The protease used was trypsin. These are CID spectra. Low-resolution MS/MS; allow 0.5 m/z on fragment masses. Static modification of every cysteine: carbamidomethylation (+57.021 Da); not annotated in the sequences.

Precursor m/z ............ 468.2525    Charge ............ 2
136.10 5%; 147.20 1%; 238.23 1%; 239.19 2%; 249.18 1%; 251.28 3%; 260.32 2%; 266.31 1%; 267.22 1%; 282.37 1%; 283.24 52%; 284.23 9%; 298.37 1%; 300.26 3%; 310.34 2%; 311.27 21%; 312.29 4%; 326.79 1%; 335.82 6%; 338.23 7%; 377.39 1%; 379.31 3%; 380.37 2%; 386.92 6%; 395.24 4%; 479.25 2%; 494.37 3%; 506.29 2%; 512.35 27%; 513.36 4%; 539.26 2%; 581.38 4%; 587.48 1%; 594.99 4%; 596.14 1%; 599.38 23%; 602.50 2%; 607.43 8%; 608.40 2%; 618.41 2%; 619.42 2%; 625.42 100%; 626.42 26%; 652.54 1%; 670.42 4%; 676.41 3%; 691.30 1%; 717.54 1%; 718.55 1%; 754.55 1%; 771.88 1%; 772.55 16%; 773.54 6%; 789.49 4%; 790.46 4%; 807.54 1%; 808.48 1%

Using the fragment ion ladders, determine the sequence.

The precursor at m/z 468.2525, charge 2+, has a neutral mass of 934.490 Da.

y-ion ladder, read starting at the C-terminus, from H2O plus a proton (19.018):
y2 260.32: +241.30 = a gap that could be K/Q + L/I
y4 512.35: +252.03 = a gap that could be D + H
y5 625.42: +113.07 = L/I
y6 772.55: +147.13 = F
Mass difference, last y ion to MH+: 162.95 = Y

Stepping through the b ions from the N-terminus, beginning from a proton (1.007):
b2 311.27: +310.26 = a gap that could be F + Y, or M(+15.99) + Y
b4 539.26: +227.99 = a gap that could be D + L/I, or E + V, or M + P, or N + N
b5 676.41: +137.15 = H
b6 789.49: +113.08 = L/I
Step from the last b ion to MH+ less water: 128.00 = K/Q

b 539.26 plus y 512.35 differs from the neutral mass plus two protons by 115.11 = D

Peptide matched to the spectrum: YFIDHLK, computed mass 934.491 Da. Telling L from I or K from Q takes more than these masses.

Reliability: 99%
Assignments:
y5 625.42
a2 283.24
y4 512.35
y5 M+1 626.42
b2 311.27
y6 772.55
y5-H2O 607.43
y6 M+1 773.54
y6 2+ 386.92
y4 M+1 513.36
b6 789.49
y3-H2O 379.31
y4-H2O 494.37
b5 676.41
y2 260.32
b4 539.26